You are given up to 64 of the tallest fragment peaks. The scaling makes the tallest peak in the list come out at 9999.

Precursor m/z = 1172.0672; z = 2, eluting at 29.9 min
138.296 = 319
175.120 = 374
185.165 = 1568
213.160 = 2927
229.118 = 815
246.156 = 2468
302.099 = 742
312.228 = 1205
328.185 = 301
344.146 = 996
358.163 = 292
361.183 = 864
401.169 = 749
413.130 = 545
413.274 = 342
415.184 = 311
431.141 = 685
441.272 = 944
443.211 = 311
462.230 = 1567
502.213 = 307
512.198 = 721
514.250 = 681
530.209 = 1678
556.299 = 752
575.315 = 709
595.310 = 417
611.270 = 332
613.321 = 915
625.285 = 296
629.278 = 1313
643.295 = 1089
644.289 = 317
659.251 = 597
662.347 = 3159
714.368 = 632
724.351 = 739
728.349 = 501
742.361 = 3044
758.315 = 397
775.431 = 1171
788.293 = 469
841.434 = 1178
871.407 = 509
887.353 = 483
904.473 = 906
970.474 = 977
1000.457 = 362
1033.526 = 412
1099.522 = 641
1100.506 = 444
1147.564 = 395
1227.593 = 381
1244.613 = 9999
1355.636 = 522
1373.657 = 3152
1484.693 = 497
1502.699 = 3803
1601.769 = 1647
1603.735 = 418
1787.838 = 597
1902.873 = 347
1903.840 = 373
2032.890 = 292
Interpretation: IVVEDGEVEEPNEEISLTDAR
How sure: 0.99
Lower-ranked matches: none found
PTMs: none | Intensity explained: 81% | Protein's organism: Cellulophaga lytica | Measured neutral mass: 2342.120 Da | Stretches of unproven order: I1-V2
Marked peaks:
175.120 → y1
246.156 → y2
361.183 → y3
462.230 → y4
575.315 → y5
662.347 → y6
775.431 → y7
904.473 → y8
1033.526 → y9
1147.564 → y10
1244.613 → y11
1373.657 → y12
1502.699 → y13
1601.769 → y14
1787.838 → y16
1902.873 → y17
213.160 → b2
312.228 → b3
441.272 → b4
556.299 → b5
613.321 → b6
742.361 → b7
841.434 → b8
970.474 → b9
1099.522 → b10
1227.593 → y11-NH3
1355.636 → y12-H2O
1484.693 → y13-H2O
595.310 → b6-H2O
724.351 → b7-H2O
185.165 → a2
413.274 → a4
714.368 → a7
229.118 → internal VE
302.099 → internal EDG
328.185 → internal VVE
344.146 → internal VED
358.163 → internal EVE
401.169 → internal VEDG
415.184 → internal GEVE
431.141 → internal EDGE
443.211 → internal VVED

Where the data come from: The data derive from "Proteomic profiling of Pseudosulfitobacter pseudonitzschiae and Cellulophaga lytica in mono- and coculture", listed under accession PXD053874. Species in the dataset: Cellulophaga lytica and Pseudosulfitobacter pseudonitzschiae. Conditions of this sample: material: cells from agar colonies; medium: RMAR agar (1.2% agar). The protease used was trypsin. Tandem mass spectra were obtained on Orbitrap Exploris 480 by means of HCD fragmentation.